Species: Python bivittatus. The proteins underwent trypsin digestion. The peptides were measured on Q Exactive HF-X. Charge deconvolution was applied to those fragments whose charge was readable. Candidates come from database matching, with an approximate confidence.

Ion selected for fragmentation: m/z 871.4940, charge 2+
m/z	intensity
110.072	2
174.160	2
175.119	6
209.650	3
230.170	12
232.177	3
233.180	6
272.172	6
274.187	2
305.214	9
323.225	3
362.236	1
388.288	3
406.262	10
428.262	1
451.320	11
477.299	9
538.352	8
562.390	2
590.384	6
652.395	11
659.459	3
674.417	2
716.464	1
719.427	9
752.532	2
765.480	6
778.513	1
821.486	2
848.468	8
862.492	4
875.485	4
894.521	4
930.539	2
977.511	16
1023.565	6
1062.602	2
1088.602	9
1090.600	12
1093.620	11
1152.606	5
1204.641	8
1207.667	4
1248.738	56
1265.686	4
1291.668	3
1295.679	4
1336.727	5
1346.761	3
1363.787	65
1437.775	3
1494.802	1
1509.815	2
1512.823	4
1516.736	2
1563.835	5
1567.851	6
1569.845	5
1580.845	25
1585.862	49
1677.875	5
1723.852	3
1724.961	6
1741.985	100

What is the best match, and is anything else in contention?
(tmtpro)-TALEEEINSK(tmtpro), probability 99%

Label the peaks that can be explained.
m/z 305.214: whole tag
m/z 406.262: b1
m/z 451.320: y1
m/z 477.299: b2
m/z 538.352: y2
m/z 562.390: a3
m/z 590.384: b3
m/z 652.395: y3
m/z 719.427: b4
m/z 765.480: y4
m/z 848.468: b5
m/z 862.492: p-18^2+
m/z 894.521: y5
m/z 977.511: b6
m/z 1023.565: y6
m/z 1062.602: a7
m/z 1090.600: b7
m/z 1152.606: y7
m/z 1204.641: b8
m/z 1265.686: y8
m/z 1291.668: b9
m/z 1336.727: y9
m/z 1741.985: p

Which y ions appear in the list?
y1, y2, y3, y4, y5, y6, y7, y8 and y9.

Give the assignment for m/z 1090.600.
The m/z 1090.600 peak is b7, meaning the first 7 residues (TALEEEI), charge 1+.

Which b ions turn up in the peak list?
b1, b2, b3, b4, b5, b6, b7, b8 and b9.

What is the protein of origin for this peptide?
Ras GTPase-activating-like protein IQGAP2 isoform X2 (IQGAP2, A0A9F2R546), residues 973 to 982.